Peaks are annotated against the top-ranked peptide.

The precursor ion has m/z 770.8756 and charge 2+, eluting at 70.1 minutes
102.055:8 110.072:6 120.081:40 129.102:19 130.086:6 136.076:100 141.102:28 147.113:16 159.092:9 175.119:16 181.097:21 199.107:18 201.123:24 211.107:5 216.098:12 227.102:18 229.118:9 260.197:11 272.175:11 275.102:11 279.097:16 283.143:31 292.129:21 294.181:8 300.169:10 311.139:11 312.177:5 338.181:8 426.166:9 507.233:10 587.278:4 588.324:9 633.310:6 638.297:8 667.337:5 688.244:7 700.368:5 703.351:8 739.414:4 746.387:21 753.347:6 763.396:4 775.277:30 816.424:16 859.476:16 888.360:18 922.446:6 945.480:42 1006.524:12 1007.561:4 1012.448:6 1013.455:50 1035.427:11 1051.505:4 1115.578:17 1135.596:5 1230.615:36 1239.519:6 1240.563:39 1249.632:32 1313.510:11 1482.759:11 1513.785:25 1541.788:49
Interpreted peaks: 175.119 y(1) +R | 312.177 y(2) +H | 588.324 y(4) +YL | 703.351 y(5) +D | 945.480 y(7) +EL | 1115.578 y(9) +GI | 1230.615 y(10) +D | 311.139 b(2) +FY | 426.166 b(3) +D | 283.143 a(2) | 102.055 E immonium | 110.072 H immonium | 120.081 F immonium | 136.076 Y immonium
Shortlist: {"FYDGIELDYLHR": 0.99}
PTMs: none; Molecular formula: C72H101N17O21; Mass error: +0.6 ppm; Species: Drosophila melanogaster; Residues whose order the peaks leave open: F1-Y2, G4-I5, E6-L7, Y9-L10

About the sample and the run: The sample was taken from Drosophila melanogaster. Sample details: strain: w1118; material: sperm from seminal vesicles; time: 7 days old; medium: cornmeal medium. Protease: trypsin. Instrument for these spectra: Q Exactive.